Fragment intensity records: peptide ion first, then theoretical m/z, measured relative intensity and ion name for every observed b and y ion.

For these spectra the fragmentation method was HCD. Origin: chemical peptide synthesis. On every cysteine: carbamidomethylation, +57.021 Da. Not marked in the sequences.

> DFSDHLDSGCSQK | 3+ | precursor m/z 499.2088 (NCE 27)
147.113 2 y1
263.103 7 b2
333.647 1 y6++
362.203 3 y3
516.232 16 y9++
522.234 3 y4
573.746 8 y10++
579.255 4 y5
617.262 100 y11++
666.288 8 y6
690.796 5 y12++
781.315 12 y7
894.399 7 y8

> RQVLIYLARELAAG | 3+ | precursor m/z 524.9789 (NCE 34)
147.076 25 y2
218.114 3 y3
249.163 4 b4++
285.167 2 b2
384.235 11 b3
387.237 2 b6++
497.319 28 b4
557.348 7 b9++
610.404 37 b5
616.341 4 y6
621.870 44 b10++
678.411 48 b11++
687.378 20 y7
713.930 100 b12++
749.449 12 b13++
773.467 17 b6
800.462 14 y8
886.551 2 b7
957.588 1 b8
963.526 11 y9
1076.610 2 y10

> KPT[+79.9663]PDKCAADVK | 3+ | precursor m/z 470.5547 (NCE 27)
147.113 18 y1
226.155 34 b2
246.181 100 y2
332.160 7 y6++
361.208 2 y3
396.208 6 y7++
407.169 8 b3
432.245 7 y4
453.721 1 y8++
454.191 7 b7++
489.709 6 b8++
502.247 30 y9++
503.282 15 y5
525.228 9 b9++
582.741 79 b10++
619.249 11 b5
632.276 4 b11++
641.281 16 y11++
663.313 18 y6
747.344 7 b6
791.408 2 y7
906.435 1 y8
1003.488 3 y9

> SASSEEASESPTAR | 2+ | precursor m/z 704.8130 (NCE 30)
159.076 8 b2
175.119 4 y1
246.108 11 b3
333.140 10 b4
444.257 34 y4
462.183 10 b5
531.289 52 y5
591.226 8 b6
660.331 27 y6
662.263 7 b7
747.363 100 y7
818.400 97 y8
947.443 81 y9
1076.485 38 y10
1163.517 41 y11

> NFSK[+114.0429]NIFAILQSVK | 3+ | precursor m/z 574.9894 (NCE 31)
147.113 7 y1
262.119 19 b2
333.213 14 y3
344.224 5 y6++
379.742 3 y7++
461.272 19 y4
518.764 5 b8++
574.356 65 y5
591.289 6 b4
687.440 54 y6
705.331 12 b5
731.425 12 y12++
758.477 100 y7
804.959 4 y13++
818.416 24 b6
905.545 46 y8
1036.521 12 b8

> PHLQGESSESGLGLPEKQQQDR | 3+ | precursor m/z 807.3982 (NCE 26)
175.119 9 y1
235.119 80 b2
348.203 12 b3
401.712 5 y6++
476.262 13 b4
514.760 41 y8++
533.283 3 b5
555.247 5 b11++
571.302 6 y9++
599.812 8 y10++
611.789 3 b12++
640.299 18 b13++
662.326 6 b6
674.322 9 y5
684.865 2 y12++
696.841 6 b14++
728.381 9 y13++
836.418 4 y15++
873.936 2 b17++
879.935 10 y16++
931.459 2 y7
944.456 3 y17++
965.432 4 b9
972.966 39 y18++
1028.512 78 y8
1036.996 47 y19++
1052.464 2 b10
1093.538 100 y20++
1109.486 9 b11
1123.538 9 b21++
1141.596 4 y9
1162.067 2 y21++
1198.617 11 y10
1222.570 5 b12
1279.591 13 b13
1368.723 2 y12
1392.675 13 b14
1455.755 2 y13

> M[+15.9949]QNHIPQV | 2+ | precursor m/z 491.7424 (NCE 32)
118.086 15 y1
246.145 14 y2
264.105 3 b4++
276.101 8 b2
320.647 14 b5++
343.198 60 y3
369.174 8 b6++
390.144 13 b3
433.203 7 b7++
527.203 100 b4
640.287 90 b5
737.340 7 b6
865.398 10 b7

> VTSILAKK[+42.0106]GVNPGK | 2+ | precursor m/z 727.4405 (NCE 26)
147.113 48 y1
201.123 5 b2
204.134 25 y2
301.187 100 y3
401.239 20 b4
415.230 25 y4
514.324 5 b5
527.324 23 y10++
571.320 34 y6
583.866 16 y11++
627.382 64 y12++
677.906 36 y13++
741.425 39 y7
869.520 37 y8
883.561 18 b8
940.557 79 y9
1039.651 16 b10
1053.641 57 y10
1153.694 63 b11
1253.758 19 y12

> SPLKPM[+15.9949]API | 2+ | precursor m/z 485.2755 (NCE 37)
132.102 2 y1
185.092 21 b2
229.155 100 y2
298.176 10 b3
300.192 7 y3
371.202 3 b7++
426.271 6 b4
441.760 3 y8++
523.324 3 b5
544.280 12 y5
670.359 4 b6
672.375 8 y6
741.396 13 b7
785.459 4 y7

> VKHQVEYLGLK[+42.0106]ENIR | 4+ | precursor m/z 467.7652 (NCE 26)
175.119 12 y1
228.171 2 b2
288.203 10 y2
333.187 6 b8+++
351.201 22 y5++
361.203 1 b6++
402.246 39 y3
407.743 3 y6++
442.735 9 b7++
446.591 2 b11+++
493.288 2 b4
499.277 13 b8++
527.788 60 b9++
531.289 100 y4
584.330 44 b10++
592.357 3 b5
669.382 6 b11++
701.394 31 y5
721.399 3 b6
871.500 3 y7
884.462 3 b7
997.547 5 b8
1054.568 20 b9